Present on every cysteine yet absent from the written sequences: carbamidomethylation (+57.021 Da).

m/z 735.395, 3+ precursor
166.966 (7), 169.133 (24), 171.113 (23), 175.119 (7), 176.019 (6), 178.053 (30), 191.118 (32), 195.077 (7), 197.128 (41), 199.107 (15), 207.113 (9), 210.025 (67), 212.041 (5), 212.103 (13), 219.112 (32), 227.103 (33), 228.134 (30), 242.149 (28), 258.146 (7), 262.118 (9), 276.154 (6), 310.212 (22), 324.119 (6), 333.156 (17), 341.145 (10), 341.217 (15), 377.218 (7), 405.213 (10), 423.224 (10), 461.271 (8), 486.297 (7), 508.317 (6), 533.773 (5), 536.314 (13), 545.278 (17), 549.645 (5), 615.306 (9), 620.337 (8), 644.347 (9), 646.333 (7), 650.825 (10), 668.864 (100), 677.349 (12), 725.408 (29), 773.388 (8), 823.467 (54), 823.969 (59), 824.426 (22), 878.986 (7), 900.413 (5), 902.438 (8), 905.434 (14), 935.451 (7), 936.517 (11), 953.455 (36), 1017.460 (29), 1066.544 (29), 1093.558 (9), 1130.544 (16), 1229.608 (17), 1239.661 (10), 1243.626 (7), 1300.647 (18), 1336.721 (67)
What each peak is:
  276.154 y2 +EK
  1239.661 y11
  620.337 y11++
  1336.721 y12 +P
  668.864 y12++
  725.408 y13++ +L
  823.467 y15++ +PV
  936.517 y17++ +PE
  219.112 b2 +AF
  333.156 b3 +N
  258.146 y2-H2O
  615.306 y5-NH3
  878.986 y16-H2O++
  191.118 a2
  310.212 int(PVL)
  341.145 int(NPE)
  423.224 int(PEPV)
  823.969 y15++ M+1
Peptide: AFNPEPVLPPVSARPEQVEK
Confidence in the match: very likely
Calculated mass: 2203.1637 Da | Explained intensity: 41% | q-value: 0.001 | Measured neutral mass: 2203.163 Da | Order not fixed by the main ion series: A1-F2, P4-E5, P6-V7, P10-V18, E19-K20

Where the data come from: Sampled organism(s): Arabidopsis thaliana. Experimental condition: material: seedlings, GFP immunoprecipitate. Cleaved with trypsin. The measurements were made on Q Exactive Plus.